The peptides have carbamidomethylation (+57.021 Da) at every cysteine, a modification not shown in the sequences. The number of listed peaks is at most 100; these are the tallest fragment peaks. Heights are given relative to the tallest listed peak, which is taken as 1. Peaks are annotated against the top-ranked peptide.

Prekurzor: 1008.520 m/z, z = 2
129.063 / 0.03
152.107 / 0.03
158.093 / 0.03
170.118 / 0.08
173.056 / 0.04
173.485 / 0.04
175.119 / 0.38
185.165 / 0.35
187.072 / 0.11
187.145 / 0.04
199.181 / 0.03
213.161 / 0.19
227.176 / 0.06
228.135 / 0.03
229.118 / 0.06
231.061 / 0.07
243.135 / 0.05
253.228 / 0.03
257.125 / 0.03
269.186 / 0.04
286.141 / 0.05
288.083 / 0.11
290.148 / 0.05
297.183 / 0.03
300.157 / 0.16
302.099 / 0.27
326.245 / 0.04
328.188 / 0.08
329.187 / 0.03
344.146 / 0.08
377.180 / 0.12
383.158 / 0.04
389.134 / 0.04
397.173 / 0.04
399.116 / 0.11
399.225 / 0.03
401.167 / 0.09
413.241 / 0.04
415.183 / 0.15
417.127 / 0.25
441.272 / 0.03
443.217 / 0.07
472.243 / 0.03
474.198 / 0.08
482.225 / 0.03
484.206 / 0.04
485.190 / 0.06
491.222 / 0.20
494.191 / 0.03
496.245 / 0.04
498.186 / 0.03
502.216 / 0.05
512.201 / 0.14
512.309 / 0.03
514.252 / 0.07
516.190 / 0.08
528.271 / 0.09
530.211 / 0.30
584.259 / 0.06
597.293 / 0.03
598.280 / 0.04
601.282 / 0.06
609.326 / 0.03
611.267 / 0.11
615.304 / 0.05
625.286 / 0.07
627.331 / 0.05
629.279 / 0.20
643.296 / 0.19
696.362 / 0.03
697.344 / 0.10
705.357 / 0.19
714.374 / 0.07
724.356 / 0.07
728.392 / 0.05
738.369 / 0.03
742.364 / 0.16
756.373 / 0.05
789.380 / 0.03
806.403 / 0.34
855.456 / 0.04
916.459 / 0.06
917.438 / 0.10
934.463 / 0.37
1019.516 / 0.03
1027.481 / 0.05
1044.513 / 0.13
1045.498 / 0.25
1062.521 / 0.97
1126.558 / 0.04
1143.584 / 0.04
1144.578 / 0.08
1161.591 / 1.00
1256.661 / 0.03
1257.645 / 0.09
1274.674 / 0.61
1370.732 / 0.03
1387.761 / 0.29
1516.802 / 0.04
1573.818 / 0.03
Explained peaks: 158.09 [y1-NH3], 173.06 [DG internal], 175.12 [y1], 185.17 [a2], 187.07 [GE internal], 199.18 [LL-CO internal], 213.16 [b2], 227.18 [LL internal], 228.14 [VQ internal], 229.12 [LD internal], 231.06 [DD internal], 243.14 [EL internal], 257.13 [QQ internal], 288.08 [DDG internal], 290.15 [y2], 300.16 [GEL internal], 302.10 [DGE internal], 326.25 [LLV internal], 328.19 [b3], 344.15 [LDD internal], 377.18 [y3], 401.17 [LDDG internal], 413.24 [GELL internal], 415.18 [DGEL internal], 417.13 [DDGE internal], 443.22 [b4], 474.20 [y4-NH3], 482.23 [b5-H2O], 491.22 [y4], 601.28 [a6], 611.27 [b6-H2O], 629.28 [b6], 705.36 [y5], 714.37 [a7], 724.36 [b7-H2O], 742.36 [b7], 789.38 [y6-NH3], 806.40 [y6], 855.46 [b8], 916.46 [y7-H2O], 917.44 [y7-NH3], 934.46 [y7], 1044.51 [y8-H2O], 1045.50 [y8-NH3], 1062.52 [y8], 1143.58 [y9-H2O], 1161.59 [y9], 1256.66 [y10-H2O], 1257.65 [y10-NH3], 1274.67 [y10], 1370.73 [y11-NH3], 1387.76 [y11], 1516.80 [y12], 1573.82 [y13]
Best hit: VLDDGELLVQQTK(+86.04)NSDR (strong, 90%)
Modified residues: hydroxyisobutyrylation on K13
Elemental formula: C84H142N24O33
Matched intensity: 76%
Bond coverage: 15 of 16
From protein: Vesicle-fusing ATPase (Nsf, P46460)
Precursor neutral mass: 2015.025 Da
Stretches of unproven order: V1-L2

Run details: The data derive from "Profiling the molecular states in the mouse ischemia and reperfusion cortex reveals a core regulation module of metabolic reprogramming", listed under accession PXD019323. The sample was prepared from Mus musculus. Proteins were proteolysed with trypsin. Instrument used: Q Exactive Plus. Fragmentation used: HCD.